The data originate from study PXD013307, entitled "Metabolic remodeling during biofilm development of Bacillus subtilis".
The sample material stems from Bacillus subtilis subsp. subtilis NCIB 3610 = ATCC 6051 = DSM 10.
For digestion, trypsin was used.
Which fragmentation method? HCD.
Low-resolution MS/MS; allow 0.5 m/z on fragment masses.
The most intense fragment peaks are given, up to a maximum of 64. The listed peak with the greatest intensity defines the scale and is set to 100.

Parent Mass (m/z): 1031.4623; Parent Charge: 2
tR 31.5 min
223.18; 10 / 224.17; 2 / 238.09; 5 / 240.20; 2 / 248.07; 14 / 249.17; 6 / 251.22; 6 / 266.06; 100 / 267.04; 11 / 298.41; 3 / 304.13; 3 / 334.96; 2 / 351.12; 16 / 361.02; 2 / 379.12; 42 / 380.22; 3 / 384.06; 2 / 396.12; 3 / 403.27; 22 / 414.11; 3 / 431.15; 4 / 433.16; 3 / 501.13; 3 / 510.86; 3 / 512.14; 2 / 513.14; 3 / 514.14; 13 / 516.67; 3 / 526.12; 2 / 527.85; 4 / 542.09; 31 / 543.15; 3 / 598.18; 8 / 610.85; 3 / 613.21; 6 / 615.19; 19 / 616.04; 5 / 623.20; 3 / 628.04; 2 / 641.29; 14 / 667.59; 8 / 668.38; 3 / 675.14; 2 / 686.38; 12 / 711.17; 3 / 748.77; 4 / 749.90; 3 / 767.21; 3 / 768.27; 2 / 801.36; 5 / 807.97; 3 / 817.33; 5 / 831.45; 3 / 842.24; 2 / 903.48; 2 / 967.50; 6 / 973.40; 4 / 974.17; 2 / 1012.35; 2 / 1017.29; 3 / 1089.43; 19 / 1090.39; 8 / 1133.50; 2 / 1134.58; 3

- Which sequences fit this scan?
  GAHIYVC(cam)GDGSQMAPDVER
Match confidence: firm

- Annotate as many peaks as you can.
  y2 = 304.13, y3 = 403.27, y5 = 615.19, y6 = 686.38, y7 = 817.33, y9²⁺ = 516.67, y10 = 1089.43, b3 = 266.06, b4 = 379.12, b5 = 542.09, b6 = 641.29, b7 = 801.36, b9 = 973.40, b3-H2O = 248.07, b10-H2O = 1012.35, a3 = 238.09, a4 = 351.12, a5 = 514.14, a6 = 613.21, b4 iso1 = 380.22, b5 iso1 = 543.15, y5 iso1 = 616.04, y10 iso1 = 1090.39

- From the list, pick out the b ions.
  b3, b4, b5, b6, b7 and b9.

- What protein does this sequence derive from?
  Bifunctional cytochrome P450/NADPH--P450 reductase 2 (cypB, O08336), residues 998 to 1016.

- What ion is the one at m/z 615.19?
  The signal at m/z 615.19 is annotated y5: the last 5 residues (PDVER), charge 1+.

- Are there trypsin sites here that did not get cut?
  Count: 0.